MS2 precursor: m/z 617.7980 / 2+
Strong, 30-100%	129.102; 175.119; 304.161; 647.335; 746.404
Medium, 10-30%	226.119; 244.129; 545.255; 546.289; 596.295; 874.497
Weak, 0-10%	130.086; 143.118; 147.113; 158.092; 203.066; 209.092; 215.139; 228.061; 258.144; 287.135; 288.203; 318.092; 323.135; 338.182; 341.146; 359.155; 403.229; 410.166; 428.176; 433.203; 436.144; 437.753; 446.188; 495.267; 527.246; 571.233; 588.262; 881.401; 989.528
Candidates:
1. [Carbamyl]-SDDKVTLEER - 99%
Molecular formula: C49H83N15O22; Calculated monoisotopic mass: 1233.5837 Da; Mass error: -1.8 ppm; Intensity explained: 62%; Cleavages seen: 8 of 9; Protein match: Complement C3 (C3, P01024); Protein positions: 1523-1532; Taxon: Homo sapiens
Interpreted peaks:
  158.09 y1-NH3+
  175.12 y1+
  215.14 int(TL)
  228.06 b2-H2O+
  244.13 int(DK)
  287.14 y2-NH3+
  304.16 y2+
  359.16 int(DDK)
  433.20 y3+
  437.75 y7++
  495.27 y8++
  546.29 y4+
  571.23 b5-NH3+
  588.26 b5+
  647.34 y5+
  746.40 y6+
  874.50 y7+
  989.53 y8+

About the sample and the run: Sample organism: Homo sapiens. The sample: clinical group: histologically normal; time: adult; material: urinary bladder; extract: basic reversed-phase peptide fractionation; method: basic reversed-phase fractionation, LTQ Orbitrap Elite; fraction: 09. The proteins had been digested by trypsin. These are HCD spectra.